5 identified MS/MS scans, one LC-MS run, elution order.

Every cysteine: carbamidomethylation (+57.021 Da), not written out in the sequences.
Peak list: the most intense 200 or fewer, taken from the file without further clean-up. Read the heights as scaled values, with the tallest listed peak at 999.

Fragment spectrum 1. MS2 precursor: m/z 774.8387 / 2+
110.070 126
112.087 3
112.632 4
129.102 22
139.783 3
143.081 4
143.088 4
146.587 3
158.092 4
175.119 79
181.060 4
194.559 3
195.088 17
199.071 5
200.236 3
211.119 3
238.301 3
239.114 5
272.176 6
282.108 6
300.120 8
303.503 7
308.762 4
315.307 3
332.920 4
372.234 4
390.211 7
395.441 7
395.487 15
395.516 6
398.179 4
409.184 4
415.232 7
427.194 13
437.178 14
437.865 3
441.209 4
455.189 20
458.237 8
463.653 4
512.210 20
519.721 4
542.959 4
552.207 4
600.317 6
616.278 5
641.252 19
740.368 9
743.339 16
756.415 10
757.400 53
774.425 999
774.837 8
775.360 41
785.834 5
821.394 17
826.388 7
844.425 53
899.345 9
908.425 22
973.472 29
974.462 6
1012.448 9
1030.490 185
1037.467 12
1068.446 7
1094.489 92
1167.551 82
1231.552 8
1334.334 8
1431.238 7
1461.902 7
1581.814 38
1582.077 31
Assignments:
y1 +R	175.12
y3 +SQ	390.21
y7	821.39
y8 +S	908.43
y9 +E	1037.47
y10 +G	1094.49
y11 +H	1231.55
y11^2+	616.28
b4	455.19
b5 +G	512.21
b6 +E	641.25
b9 +SGN	899.35
y1-NH3	158.09
y7-CH4SO	757.40
y8-CH4SO	844.43
y9-CH4SO	973.47
y10-CH4SO	1030.49
y11-CH4SO	1167.55
b2-H2O	199.07
b3-H2O	300.12
b4-H2O	437.18
a4	427.19
parent^2+	774.84
imm. H	110.07
imm. R-NH3	112.09
Peptide candidates:
1. (ac)-SSTHGESGNLM(ox)SQR, probability 99%
Calculated mass: 1547.6634 Da | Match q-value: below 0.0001 | Taxon: Schistosoma mansoni

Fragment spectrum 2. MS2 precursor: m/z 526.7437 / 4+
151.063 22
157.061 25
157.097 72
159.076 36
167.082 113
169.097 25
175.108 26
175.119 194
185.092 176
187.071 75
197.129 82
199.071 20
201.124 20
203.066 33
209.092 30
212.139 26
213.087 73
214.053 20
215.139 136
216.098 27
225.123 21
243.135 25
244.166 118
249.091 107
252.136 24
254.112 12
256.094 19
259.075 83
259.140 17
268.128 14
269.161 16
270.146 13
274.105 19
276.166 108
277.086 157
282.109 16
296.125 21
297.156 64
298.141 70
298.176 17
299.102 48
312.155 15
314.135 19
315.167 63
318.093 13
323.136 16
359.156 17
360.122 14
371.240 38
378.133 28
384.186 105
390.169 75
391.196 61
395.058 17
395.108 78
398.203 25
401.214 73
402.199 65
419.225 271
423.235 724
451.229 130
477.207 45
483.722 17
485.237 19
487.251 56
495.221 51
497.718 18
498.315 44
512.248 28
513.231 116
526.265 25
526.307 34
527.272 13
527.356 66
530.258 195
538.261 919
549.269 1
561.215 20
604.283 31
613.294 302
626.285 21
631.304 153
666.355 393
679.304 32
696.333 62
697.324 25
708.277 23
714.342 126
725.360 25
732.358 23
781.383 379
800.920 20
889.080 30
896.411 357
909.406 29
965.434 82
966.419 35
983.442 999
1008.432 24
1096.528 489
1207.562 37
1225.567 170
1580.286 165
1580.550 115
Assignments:
y1 +R	175.12
y2 +T	276.17
y3 +F	423.24
y4 +D	538.26
y5 +K	666.36
y6 +D	781.38
y6^2+	391.20
y7 +D	896.41
y8 +S	983.44
y9 +L	1096.53
y10 +E	1225.57
y10^2+	613.29
b3 +KGE	315.17
b4 +S	402.20
b5 +Q	530.26
b6 +T	631.30
b7 +T	732.36
b9 +M(ox)E	1008.43
y2-NH3	259.14
y8-NH3	966.42
y10-H2O	1207.56
y10-H2O^2+	604.28
b2-NH3	169.10
b3-H2O	297.16
b3-NH3	298.14
b4-H2O	384.19
b5-H2O	512.25
b5-NH3	513.23
b7-H2O	714.34
GE-CO internal	159.08
GE internal	187.07
LS internal	201.12
SD internal	203.07
EL-CO internal	215.14
SQ internal	216.10
EL-H2O internal	225.12
EL internal	243.14
TM(ox) internal	249.09
GES-H2O internal	256.09
M(ox)E-H2O internal	259.08
GES internal	274.11
M(ox)E internal	277.09
SDD internal	318.09
DDK internal	359.16
TM(ox)E-H2O internal	360.12
TM(ox)E internal	378.13
M(ox)EL internal	390.17
Peptide candidates:
1. KGESQTTM(ox)ELSDDKDFTR, probability 99%
Calculated mass: 2102.9426 Da | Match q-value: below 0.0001 | Taxon: Schistosoma mansoni

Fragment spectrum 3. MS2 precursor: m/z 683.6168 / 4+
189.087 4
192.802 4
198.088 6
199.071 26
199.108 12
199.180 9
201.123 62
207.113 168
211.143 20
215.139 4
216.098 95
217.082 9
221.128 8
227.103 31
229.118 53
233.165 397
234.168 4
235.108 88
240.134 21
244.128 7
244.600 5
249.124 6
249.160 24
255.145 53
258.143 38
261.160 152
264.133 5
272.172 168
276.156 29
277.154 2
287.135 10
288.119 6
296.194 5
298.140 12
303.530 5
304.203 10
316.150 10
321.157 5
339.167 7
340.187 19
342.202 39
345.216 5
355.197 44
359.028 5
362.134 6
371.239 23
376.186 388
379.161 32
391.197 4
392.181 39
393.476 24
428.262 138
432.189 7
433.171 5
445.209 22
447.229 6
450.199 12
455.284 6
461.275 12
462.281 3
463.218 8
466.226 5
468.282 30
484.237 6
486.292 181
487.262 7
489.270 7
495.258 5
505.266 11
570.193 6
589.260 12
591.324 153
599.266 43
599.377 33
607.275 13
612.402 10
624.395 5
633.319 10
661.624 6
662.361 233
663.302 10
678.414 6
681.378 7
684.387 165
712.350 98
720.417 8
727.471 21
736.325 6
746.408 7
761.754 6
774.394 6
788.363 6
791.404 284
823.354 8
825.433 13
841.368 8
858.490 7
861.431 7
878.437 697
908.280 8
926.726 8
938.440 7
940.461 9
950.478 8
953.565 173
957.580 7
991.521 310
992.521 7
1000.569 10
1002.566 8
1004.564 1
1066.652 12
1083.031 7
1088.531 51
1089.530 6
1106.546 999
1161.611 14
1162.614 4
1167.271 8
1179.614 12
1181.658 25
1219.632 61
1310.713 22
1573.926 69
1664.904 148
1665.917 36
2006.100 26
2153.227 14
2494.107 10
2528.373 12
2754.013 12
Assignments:
y2 +EK	276.16
y4 +PI	486.29
y5 +L	599.38
y6 +K	727.47
y8 +PE	953.57
y9 +L	1066.65
y11 +ED	1310.71
y14 +PEK	1664.90
y17 +DLL	2006.10
b2 +YA	235.11
b4 +SQ	450.20
b7 +YID	841.37
y2-H2O	258.14
y4-H2O	468.28
b4-H2O	432.19
b4-NH3	433.17
b7-H2O	823.35
b21-H2O^2+	1219.63
a2	207.11
y14 13C	1665.92
Peptide candidates:
1. YASQYIDLLPEKEDLPEKLPIEK, probability 99%
Calculated mass: 2730.4368 Da | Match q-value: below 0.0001 | Taxon: Schistosoma mansoni

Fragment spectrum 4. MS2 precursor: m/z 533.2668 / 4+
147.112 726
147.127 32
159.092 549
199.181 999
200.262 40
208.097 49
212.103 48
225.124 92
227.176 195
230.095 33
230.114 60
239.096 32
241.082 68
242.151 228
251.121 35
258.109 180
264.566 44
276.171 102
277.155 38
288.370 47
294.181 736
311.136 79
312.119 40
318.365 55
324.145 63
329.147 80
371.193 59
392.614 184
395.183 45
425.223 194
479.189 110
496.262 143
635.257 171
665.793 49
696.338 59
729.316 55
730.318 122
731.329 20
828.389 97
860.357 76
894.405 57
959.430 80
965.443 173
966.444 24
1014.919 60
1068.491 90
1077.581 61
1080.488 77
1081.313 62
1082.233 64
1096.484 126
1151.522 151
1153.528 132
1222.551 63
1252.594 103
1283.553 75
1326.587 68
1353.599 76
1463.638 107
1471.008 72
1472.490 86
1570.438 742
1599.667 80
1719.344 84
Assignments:
y1 +K	147.11
y2 +F	294.18
y3 +M	425.22
y4 +A	496.26
y6 +AE	696.34
y10	1153.53
y11 +V	1252.59
b2 +IL	227.18
y2-H2O	276.17
y2-NH3	277.16
a2	199.18
QE-CO internal	230.11
LQ internal	242.15
QE internal	258.11
QEA-H2O internal	311.14
WH internal	324.15
QEA internal	329.15
LQE internal	371.19
AWH internal	395.18
imm. W	159.09
Peptide candidates:
1. ILQEAWHVGRDEAEAMFK, probability 90%
Calculated mass: 2129.0364 Da | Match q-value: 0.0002 | Taxon: Schistosoma mansoni

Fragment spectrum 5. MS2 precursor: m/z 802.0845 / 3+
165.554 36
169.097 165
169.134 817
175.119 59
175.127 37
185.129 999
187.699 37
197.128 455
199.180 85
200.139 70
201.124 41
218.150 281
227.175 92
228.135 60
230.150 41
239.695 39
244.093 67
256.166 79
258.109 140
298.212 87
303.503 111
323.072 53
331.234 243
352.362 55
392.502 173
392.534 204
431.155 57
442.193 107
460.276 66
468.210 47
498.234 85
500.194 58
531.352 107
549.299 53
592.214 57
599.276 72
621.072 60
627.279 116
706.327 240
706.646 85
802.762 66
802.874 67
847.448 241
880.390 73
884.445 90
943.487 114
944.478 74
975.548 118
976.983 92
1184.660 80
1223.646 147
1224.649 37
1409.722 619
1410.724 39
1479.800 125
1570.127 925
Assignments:
y2 +AK	218.15
y3 +I	331.23
y5 +TV	531.35
y8 +NSD	847.45
y9 +K	975.55
y13	1409.72
y17^2+	976.98
b2 +AL	185.13
b3 +A	256.17
y2-H2O	200.14
y2-NH3	201.12
WDE internal	431.16
PVWD internal	498.23
PVWDE internal	627.28
y13 13C	1410.72
Peptide candidates:
1. ALAPVWDELGETFKNSDTVIAK, probability 90%
Calculated mass: 2403.2322 Da | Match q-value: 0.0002

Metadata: Derived from Schistosoma mansoni. Conditions of this sample: material: esophageal fragment; time: adult, 45 days after mouse infection. The peptides result from digestion with trypsin.